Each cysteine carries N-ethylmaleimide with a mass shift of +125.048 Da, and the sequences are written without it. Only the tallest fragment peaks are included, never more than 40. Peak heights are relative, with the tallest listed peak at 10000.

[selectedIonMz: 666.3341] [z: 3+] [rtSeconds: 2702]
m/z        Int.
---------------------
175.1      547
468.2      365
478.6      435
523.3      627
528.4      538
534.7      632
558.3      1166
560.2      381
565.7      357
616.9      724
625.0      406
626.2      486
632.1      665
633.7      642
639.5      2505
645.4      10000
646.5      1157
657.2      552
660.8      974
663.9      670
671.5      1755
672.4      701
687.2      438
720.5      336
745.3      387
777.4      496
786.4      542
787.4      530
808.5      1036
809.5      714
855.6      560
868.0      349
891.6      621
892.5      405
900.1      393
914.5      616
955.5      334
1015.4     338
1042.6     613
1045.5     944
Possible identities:
  (+42.01)-RSELEEQQM(+15.99)HLNVGLR (confidence 0.75)
Neutral mass: 1995.980 Da
Fragment matches: 175.1: y1+ | 558.3: y5+ | 639.5: b5-H2O+ | 657.2: b5+ | 663.9: b10++ | 671.5: y6+ | 672.4: y6+ isotope | 720.5: b11++ | 777.4: b12++ | 786.4: b6+ | 808.5: y7+ | 855.6: b14++ | 900.1: y15++ | 914.5: b7+ | 955.5: y8+ | 1042.6: b8+

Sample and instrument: The study's record names Homo sapiens and Mus musculus. Conditions of this sample: extract: in-gel tryptic digest. Digestion protease: trypsin. Instrument: Orbitrap Fusion Lumos; fragmentation: HCD. The fragment scans are low resolution (about ±0.5 m/z).